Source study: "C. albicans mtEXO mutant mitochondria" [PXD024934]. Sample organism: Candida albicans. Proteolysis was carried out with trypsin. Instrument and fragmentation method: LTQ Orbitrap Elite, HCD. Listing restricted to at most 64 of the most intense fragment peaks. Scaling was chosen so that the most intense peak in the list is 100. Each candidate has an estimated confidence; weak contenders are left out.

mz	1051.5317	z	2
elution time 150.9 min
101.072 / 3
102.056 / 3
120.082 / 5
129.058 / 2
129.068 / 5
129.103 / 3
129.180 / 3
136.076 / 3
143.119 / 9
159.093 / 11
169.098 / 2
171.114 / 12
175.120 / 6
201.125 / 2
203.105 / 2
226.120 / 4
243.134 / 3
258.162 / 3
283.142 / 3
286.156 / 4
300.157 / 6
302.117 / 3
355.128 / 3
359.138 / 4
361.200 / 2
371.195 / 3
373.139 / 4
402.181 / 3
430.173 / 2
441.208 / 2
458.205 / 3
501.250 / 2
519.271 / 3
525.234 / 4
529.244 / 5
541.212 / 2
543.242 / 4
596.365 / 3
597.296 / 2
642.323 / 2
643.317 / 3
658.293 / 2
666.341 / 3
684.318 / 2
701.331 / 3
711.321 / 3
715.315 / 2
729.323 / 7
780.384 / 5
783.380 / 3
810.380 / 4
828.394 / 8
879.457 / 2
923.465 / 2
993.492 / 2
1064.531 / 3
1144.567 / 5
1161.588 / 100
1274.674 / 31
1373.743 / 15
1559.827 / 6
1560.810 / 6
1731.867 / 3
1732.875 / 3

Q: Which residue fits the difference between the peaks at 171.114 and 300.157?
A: Gap: 129.043 | Match: glutamate (E) | Residue mass: 129.043

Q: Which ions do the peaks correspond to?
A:
175.120  y1
361.200  y2
519.271  y4
666.341  y5
780.384  y6
879.457  y7
993.492  y8
1064.531  y9
1161.588  y10
1274.674  y11
1373.743  y12
1559.827  y13
1731.867  y15
171.114  b2
300.157  b3
371.195  b4
543.242  b6
729.323  b7
828.394  b8
1144.567  y10-NH3
525.234  b6-H2O
711.321  b7-H2O
810.380  b8-H2O
923.465  b9-H2O
143.119  a2
701.331  a7
101.072  int(AG-CO)
129.068  int(AG)
169.098  int(PA)
243.134  int(LE)
258.162  int(WV-CO)
283.142  int(PAN)
286.156  int(WV)
302.117  int(DW)
359.138  int(GDW)
373.139  int(EAGD)
430.173  int(AGDW)
458.205  int(GDWV)
102.056  imm. E
120.082  imm. F
159.093  imm. W
1732.875  y15 M+1

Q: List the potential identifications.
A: {"GLEAGDWVIPANVNFGTWR": "very high, 99%"}

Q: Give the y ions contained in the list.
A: y1, y2, y4, y5, y6, y7, y8, y9, y10, y11, y12, y13 and y15.

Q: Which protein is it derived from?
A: enoyl-[acyl-carrier-protein] reductase (ETR1, A0A1D8PIW1), residues 93 to 111.